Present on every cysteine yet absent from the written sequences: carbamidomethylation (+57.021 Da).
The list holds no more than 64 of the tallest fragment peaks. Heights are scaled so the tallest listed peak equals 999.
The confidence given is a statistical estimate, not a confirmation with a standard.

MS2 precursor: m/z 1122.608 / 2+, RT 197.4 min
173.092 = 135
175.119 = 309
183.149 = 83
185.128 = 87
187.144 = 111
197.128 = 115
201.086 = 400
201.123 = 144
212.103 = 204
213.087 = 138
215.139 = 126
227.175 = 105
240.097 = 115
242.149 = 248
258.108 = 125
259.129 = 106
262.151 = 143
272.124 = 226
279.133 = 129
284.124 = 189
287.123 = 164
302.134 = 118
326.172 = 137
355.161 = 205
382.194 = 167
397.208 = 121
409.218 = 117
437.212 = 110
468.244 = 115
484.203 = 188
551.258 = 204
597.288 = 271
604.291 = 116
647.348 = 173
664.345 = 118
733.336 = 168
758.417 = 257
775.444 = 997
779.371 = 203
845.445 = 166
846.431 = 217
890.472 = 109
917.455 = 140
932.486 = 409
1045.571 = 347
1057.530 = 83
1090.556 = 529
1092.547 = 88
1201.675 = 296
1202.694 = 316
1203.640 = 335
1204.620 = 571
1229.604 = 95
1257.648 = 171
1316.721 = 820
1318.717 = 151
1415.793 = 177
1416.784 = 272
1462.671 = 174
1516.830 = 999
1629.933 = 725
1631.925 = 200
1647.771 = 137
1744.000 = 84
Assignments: a2 = 173.092, int LA = 185.128, int TI-CO = 187.144, int TI-H2O = 197.128, b2 = 201.086, int TV = 201.123, int PD = 213.087, int TI = 215.139, int IL = 227.175, b3 = 272.124, int AET-H2O = 284.124, int AET = 302.134, int PDL = 326.172, b5-H2O = 484.203, b6-H2O = 597.288, y6-NH3 = 758.417, y6 = 775.444, y7 = 890.472, y9 = 1090.556, y10 = 1203.640, y11 = 1316.721, y12 = 1415.793, y13 = 1516.830, y14 = 1629.933
Best hit: AEAETILTVLLAEDFRPDLK, probability 0.99
Mods: none
Theoretical neutral mass: 2243.2049 Da
Matched intensity: 50%
Backbone bonds with an ion: 10 of 19
Organism: Schistosoma mansoni
Observed mass: 2243.201 Da
Order not fixed by the main ion series: A1-E2, E4-I6, A12-E13, F15-K20

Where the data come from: Sampled organism(s): Schistosoma mansoni. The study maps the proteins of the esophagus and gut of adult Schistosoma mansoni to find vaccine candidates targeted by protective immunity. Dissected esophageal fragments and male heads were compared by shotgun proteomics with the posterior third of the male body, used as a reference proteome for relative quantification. Recorded for this sample: material: male head; time: adult, 45 days after mouse infection; sex: male. Proteins were digested with trypsin.